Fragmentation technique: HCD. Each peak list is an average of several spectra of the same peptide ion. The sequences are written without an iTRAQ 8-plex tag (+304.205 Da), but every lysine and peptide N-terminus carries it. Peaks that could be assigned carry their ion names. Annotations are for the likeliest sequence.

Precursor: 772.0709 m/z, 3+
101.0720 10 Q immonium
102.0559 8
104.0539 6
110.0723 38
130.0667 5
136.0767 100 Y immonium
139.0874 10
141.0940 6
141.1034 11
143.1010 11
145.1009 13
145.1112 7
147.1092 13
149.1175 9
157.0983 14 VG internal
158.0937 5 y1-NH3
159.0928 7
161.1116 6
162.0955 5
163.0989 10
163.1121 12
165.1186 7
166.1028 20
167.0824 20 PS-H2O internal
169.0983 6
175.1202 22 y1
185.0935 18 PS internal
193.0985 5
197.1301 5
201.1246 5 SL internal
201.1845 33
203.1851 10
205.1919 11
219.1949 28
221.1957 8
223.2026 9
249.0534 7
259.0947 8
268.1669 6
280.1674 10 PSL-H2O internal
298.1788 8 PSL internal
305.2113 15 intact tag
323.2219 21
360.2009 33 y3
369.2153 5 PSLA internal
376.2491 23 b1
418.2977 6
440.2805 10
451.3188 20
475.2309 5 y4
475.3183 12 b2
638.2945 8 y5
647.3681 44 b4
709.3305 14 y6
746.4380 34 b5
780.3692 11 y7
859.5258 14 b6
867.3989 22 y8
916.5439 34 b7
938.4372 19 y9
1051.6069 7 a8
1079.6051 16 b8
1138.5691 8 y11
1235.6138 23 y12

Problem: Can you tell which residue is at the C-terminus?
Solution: R = arginine.

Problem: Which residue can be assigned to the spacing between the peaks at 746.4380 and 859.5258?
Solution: Gap: 113.0878 | Match: leucine or isoleucine (L/I) | Residue mass: 113.0841

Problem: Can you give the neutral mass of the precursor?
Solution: That works out to 2313.191 Da: (m/z − 1.00728) × 3.

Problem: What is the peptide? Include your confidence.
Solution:
1. AVGDVIGYPSLASAAYDQGR (secure)

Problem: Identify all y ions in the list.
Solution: y1, y3, y4, y5, y6, y7, y8, y9, y11 and y12.

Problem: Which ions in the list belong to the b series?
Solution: b1, b2, b4, b5, b6, b7 and b8.

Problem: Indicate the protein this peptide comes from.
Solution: Soluble pyridine nucleotide transhydrogenase (sthA, P27306), residues 308 to 327.

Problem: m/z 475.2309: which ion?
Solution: The identity of the m/z 475.2309 peak is y4: the last 4 residues (DQGR), charge 1+.